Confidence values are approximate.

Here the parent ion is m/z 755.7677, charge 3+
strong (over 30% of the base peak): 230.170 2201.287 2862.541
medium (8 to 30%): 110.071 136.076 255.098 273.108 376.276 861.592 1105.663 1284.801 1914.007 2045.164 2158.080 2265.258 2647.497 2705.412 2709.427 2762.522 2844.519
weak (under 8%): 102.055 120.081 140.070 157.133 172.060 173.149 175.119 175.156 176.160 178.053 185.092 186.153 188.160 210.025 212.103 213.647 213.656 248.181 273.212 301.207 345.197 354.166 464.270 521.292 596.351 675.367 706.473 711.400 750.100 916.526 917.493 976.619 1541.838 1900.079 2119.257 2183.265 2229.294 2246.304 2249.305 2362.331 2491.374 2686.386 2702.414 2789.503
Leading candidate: [TMT6plex]-AYGPGIEPTGNM[Oxidation]VK[TMT6plex]K[TMT6plex] (90%)
Modified residues: a TMT 6/10/11-plex tag on the N-terminus, oxidation on M12, a TMT 6/10/11-plex tag on K14 and a TMT 6/10/11-plex tag on K15; Molecular formula: C93[13C]12H172N21[15N]3O28S; Monoisotopic mass: 2264.2807 Da; Cleavages seen: 6 of 14; Stretches of unproven order: P4-G5, I6-E7, P8-K14
Ions assigned: [(102.06, "imm. E"), (136.08, "imm. Y"), (230.17, "tag ion"), (273.21, "a1"), (301.21, "b1"), (376.28, "y1"), (464.27, "b2"), (521.29, "b3"), (675.37, "b5"), (917.49, "b7"), (1284.80, "y8-CH4SO")]

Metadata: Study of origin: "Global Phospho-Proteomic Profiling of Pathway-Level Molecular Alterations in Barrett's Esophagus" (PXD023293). The analysed material came from Homo sapiens. Proteolytic enzyme: trypsin. The instrument used was Q Exactive HF-X. Fragment peaks have been charge-reduced to 1+ wherever their charge could be determined.